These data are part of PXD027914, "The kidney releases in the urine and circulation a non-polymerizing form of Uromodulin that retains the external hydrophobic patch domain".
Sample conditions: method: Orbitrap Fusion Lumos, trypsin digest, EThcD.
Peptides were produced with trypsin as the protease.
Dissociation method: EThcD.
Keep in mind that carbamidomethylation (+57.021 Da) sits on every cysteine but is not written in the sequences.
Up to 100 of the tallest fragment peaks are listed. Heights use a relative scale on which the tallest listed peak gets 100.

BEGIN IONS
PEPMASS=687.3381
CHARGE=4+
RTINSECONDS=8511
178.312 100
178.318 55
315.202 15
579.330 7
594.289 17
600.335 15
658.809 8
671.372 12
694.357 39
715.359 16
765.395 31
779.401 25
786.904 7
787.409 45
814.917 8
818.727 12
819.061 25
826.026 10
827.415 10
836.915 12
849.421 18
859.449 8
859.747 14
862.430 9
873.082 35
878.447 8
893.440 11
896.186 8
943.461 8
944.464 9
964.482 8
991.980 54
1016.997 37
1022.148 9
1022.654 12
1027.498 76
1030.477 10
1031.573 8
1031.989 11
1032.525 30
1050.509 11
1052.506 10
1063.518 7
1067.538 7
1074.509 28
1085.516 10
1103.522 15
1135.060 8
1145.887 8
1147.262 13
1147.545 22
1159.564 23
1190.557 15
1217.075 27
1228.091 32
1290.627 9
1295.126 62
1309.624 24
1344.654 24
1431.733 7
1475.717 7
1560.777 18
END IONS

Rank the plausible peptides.
LYWVDAYFDKIEHSTFDGLDRR, high, 99%

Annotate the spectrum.
- 878.447: y7
- 787.409: y13++
- 315.202: z2 +RR
- 600.335: z5 +GLD
- 715.359: z6 +D
- 862.430: z7 +F
- 1050.509: z9 +ST
- 594.289: z10++ +H
- 658.809: z11++ +E
- 779.401: z13++ +KI
- 836.915: z14++ +D
- 991.980: z16++ +YF
- 1027.498: z17++ +A
- 818.727: z20+++ +WVD
- 873.082: z21+++ +Y
- 579.330: c4
- 694.357: c5 +D
- 765.395: c6 +A
- 1190.557: c9 +YFD
- 1431.733: c11 +KI
- 1560.777: c12 +E
- 849.421: c13++ +H
- 943.461: c15++ +ST
- 1016.997: c16++ +F
- 1074.509: c17++ +D
- 1159.564: c19++ +GL
- 1217.075: c20++ +D
- 1295.126: c21++ +R
- 964.482: z8+H
- 819.061: z20+++ M+1

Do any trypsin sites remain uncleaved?
The enzyme failed to cut after K10 and R21, giving a count of 2.